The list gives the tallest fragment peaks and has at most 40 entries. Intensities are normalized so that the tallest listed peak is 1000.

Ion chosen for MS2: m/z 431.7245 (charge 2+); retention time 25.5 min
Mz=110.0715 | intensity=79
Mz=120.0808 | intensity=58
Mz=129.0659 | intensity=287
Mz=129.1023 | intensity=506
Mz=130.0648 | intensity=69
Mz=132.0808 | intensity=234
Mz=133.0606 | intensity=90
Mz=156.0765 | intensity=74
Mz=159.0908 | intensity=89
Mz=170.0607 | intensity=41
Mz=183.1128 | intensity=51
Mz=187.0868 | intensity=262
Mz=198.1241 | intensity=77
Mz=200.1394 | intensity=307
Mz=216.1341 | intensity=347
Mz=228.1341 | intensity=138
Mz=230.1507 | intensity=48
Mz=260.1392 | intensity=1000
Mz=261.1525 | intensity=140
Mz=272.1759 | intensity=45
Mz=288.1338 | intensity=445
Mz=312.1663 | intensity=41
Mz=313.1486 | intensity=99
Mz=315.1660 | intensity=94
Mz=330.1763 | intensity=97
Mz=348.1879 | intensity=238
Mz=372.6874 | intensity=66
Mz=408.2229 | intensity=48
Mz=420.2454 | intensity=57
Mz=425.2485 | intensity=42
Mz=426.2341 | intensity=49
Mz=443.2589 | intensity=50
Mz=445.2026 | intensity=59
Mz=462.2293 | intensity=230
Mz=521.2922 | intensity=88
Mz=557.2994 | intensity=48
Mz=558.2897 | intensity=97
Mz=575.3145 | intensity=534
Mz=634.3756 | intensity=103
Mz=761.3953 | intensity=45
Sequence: TWLNSKN
Match confidence: 99%
Next best: -
Mass error: -0.0 ppm
Backbone bonds with an ion: 6 of 6
Stretches of unproven order: none
Peaks accounted for:
260.1392	a2
575.3145	y5
288.1338	b2
216.1341	int. SK
200.1394	int. LN-CO
348.1879	y3
462.2293	y4
261.1525	y2
228.1341	int. LN
558.2897	y5-NH3
330.1763	y3-H2O
315.1660	int. LNS
133.0606	y1
159.0908	Imm-W
198.1241	int. SK-H2O
372.6874	y6-NH3^2+
445.2026	y4-NH3
443.2589	int. LNSK
557.2994	y5-H2O
761.3953	y6

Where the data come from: Sample details: run type: standard. Dissociation method: HCD. Sample: chemically synthesised peptides.